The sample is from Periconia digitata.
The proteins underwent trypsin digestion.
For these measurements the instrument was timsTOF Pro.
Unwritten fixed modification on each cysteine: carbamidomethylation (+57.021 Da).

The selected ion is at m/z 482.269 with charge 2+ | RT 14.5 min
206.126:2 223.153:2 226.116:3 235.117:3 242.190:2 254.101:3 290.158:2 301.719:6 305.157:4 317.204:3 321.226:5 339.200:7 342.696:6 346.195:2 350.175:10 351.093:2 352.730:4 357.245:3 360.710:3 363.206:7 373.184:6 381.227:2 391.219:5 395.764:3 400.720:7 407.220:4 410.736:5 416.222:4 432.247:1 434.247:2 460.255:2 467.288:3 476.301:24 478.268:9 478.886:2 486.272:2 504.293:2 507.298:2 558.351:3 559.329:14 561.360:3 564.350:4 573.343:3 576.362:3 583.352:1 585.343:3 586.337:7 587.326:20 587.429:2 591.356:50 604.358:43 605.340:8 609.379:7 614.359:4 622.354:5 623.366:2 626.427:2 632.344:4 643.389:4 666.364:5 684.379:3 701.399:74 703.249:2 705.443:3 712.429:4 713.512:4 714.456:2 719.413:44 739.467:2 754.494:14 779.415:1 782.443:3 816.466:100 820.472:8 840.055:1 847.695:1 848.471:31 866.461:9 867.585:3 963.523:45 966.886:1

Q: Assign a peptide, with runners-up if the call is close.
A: FPQIKPHP
P(correct): 99%

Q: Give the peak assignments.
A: y3 350.175 | y4 478.268 | y5 591.356 | y6 719.413 | y7 816.466 | b3 373.184 | b4 486.272 | b5 614.359 | b7 848.471 | y2-H2O 235.117 | b7-NH3^2+ 416.222 | a7 820.472 | PQI internal 339.200 | PQIKPH internal 701.399

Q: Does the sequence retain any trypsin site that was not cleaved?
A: None present.